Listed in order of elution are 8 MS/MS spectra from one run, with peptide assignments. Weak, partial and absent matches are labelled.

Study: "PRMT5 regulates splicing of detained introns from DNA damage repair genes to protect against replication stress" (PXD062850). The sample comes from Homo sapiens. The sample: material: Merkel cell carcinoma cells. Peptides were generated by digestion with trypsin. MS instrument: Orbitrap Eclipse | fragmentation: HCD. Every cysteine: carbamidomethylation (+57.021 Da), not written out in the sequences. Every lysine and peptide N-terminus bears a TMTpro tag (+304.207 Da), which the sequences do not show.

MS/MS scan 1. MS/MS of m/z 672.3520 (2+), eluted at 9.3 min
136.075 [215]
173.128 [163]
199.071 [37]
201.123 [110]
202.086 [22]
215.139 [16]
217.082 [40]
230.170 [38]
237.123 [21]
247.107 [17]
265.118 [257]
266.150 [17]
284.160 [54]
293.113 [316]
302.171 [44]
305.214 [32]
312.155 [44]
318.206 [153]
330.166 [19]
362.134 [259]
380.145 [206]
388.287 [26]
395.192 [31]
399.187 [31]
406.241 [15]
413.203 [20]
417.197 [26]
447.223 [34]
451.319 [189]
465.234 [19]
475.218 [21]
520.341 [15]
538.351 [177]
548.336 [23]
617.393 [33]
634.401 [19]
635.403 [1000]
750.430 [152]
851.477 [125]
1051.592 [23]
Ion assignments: none made
Assignment: no peptide assigned

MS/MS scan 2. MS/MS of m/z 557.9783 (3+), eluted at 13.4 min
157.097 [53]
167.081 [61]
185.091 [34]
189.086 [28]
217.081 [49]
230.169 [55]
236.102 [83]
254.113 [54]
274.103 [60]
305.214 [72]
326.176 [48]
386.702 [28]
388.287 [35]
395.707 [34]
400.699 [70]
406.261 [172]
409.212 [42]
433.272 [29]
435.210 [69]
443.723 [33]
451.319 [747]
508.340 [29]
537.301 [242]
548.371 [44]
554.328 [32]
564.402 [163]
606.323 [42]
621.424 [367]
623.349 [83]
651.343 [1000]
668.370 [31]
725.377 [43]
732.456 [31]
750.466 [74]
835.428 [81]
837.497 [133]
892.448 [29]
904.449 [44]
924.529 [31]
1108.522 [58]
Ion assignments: none made
Assignment: no peptide assigned

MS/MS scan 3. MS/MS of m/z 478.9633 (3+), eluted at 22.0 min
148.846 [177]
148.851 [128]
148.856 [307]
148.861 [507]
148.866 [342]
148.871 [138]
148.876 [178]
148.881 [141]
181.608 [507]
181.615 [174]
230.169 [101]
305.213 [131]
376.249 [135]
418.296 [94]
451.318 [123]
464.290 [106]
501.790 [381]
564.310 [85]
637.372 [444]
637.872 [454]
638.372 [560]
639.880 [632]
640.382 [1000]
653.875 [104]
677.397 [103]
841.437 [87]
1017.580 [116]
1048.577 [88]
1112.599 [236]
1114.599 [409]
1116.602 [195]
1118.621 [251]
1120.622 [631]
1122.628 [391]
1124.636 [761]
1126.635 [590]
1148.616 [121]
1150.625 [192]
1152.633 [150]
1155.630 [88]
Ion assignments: none made
Assignment: no peptide assigned

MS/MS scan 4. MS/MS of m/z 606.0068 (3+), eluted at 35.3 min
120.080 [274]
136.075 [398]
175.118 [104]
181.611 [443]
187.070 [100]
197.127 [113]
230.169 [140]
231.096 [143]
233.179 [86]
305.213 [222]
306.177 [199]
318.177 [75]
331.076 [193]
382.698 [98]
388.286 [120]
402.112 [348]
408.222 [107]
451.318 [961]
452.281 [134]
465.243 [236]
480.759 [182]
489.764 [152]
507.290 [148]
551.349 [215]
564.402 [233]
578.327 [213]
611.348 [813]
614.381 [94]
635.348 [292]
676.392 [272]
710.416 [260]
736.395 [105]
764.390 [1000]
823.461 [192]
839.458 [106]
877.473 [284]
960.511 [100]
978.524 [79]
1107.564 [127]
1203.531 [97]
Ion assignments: none made
Assignment: unassigned

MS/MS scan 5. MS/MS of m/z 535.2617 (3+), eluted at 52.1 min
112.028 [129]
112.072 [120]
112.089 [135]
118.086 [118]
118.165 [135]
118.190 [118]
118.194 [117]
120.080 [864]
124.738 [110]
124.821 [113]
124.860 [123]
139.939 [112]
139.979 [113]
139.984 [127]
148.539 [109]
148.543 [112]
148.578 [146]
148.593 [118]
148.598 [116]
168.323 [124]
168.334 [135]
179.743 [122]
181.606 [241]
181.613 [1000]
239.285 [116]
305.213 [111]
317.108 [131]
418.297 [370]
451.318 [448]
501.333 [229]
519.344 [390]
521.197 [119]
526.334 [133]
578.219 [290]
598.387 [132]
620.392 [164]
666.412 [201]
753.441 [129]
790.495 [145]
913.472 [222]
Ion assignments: none made
Assignment: not identified

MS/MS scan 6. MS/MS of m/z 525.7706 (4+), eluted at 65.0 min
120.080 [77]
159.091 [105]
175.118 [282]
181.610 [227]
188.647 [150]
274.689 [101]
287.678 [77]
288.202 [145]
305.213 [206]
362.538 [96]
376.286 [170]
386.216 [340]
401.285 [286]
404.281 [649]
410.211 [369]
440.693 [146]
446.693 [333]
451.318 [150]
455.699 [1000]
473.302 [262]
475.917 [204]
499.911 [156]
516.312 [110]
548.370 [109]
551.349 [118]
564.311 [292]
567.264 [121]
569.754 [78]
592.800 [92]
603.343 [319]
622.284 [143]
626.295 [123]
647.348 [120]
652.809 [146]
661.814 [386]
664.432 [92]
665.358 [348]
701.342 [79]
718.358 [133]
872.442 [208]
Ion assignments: none made
Assignment: unassigned

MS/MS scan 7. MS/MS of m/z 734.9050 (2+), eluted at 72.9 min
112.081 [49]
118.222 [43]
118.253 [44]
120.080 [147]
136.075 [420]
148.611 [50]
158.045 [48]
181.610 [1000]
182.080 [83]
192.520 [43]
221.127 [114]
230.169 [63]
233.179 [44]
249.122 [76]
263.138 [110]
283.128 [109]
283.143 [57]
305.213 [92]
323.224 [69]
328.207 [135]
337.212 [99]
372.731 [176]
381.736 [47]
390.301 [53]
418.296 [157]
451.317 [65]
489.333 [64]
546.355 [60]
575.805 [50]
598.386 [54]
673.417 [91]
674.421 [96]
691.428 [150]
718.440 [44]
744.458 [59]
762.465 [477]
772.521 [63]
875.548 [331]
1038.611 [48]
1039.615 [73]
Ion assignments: none made
Assignment: unidentified

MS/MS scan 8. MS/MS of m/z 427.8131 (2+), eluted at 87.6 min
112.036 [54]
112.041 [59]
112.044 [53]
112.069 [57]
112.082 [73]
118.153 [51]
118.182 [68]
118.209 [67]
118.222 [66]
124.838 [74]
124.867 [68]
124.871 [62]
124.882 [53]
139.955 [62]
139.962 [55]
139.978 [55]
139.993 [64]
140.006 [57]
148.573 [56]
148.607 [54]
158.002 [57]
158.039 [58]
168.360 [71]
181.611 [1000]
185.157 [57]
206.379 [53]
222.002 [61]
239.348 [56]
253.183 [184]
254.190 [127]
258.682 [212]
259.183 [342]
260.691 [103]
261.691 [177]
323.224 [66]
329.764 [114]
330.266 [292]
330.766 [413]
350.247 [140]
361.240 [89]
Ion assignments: none made
Assignment: no confident match